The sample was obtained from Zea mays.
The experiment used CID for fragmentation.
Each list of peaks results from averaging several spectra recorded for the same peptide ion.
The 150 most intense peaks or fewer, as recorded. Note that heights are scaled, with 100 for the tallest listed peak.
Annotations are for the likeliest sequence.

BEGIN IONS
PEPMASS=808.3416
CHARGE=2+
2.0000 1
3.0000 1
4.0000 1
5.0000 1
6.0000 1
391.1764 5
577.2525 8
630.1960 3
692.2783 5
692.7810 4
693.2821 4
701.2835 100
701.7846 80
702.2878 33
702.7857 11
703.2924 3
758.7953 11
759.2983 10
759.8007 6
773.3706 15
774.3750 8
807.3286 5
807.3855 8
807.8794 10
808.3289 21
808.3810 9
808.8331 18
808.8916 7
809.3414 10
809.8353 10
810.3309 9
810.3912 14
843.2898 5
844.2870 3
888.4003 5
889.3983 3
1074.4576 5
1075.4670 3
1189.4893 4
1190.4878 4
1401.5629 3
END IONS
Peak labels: 391.1764: y3; 577.2525: y4; 773.3706: y6; 888.4003: y7; 1074.4576: y9; 1189.4893: y10; 1401.5629: y12; 701.2835: y12^2; 758.7953: y13^2; 843.2898: b8; 692.2783: y12-H2O^2; 808.3289: parent^2; 692.7810: y12-H2O^2 iso1; 693.2821: y12-H2O^2 iso2; 701.7846: y12^2 iso1; 702.2878: y12^2 iso2; 702.7857: y12^2 iso3; 759.2983: y13^2 iso1; 759.8007: y13^2 iso2; 774.3750: y6 iso1; 808.8331: parent^2 iso1; 809.3414: parent^2 iso2; 809.8353: parent^2 iso3; 844.2870: b8 iso1; 889.3983: y7 iso1; 1075.4670: y9 iso1; 1190.4878: y10 iso1
Possible sequences:
1. VDPDN(+0.98)GEDPVWDEK (prob. 99%)
Modified residues: deamidation on N5
Molecular formula: C69H98N16O29